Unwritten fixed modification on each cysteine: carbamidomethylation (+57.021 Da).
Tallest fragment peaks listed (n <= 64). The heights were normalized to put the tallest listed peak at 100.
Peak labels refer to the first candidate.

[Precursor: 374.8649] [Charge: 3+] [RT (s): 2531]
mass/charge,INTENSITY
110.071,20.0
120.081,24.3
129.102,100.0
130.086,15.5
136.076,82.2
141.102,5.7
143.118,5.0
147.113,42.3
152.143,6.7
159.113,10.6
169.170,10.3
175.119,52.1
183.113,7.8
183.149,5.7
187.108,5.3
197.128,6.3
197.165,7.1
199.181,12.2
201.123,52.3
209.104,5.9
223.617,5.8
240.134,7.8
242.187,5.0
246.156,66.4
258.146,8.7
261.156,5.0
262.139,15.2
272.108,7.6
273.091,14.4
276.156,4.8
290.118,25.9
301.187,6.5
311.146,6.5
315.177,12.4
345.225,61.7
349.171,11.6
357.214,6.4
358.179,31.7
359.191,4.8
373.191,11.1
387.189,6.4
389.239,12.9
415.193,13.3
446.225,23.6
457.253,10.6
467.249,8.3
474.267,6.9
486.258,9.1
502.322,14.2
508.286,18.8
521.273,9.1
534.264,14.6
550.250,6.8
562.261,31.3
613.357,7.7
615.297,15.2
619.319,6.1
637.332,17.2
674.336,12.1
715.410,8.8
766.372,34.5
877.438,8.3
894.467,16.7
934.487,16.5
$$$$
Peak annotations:
y1+ 175.12
y2+ 246.16
y3+ 345.23
y4+ 508.29
y5+ 637.33
y6+ 766.37
y7+ 894.47
b3+ 357.21
b4+ 486.26
b5+ 615.30
b7+ 877.44
y5-H2O+ 619.32
a2+ 201.12
internal KEE 387.19
internal KEEY 550.25
imm Y 136.08
Interpretation: DIKEEYVAR (confidence 99%)
Modified residues: none
Molecular formula: C49H79N13O17
Mass error: +1.1 ppm
Observed mass: 1121.573 Da
Peptide ends: one end was not made by the enzyme

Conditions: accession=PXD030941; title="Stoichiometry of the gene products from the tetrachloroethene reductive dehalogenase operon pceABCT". Proteins were cut into peptides with trypsin. The mass spectrometer was Orbitrap Exploris 480.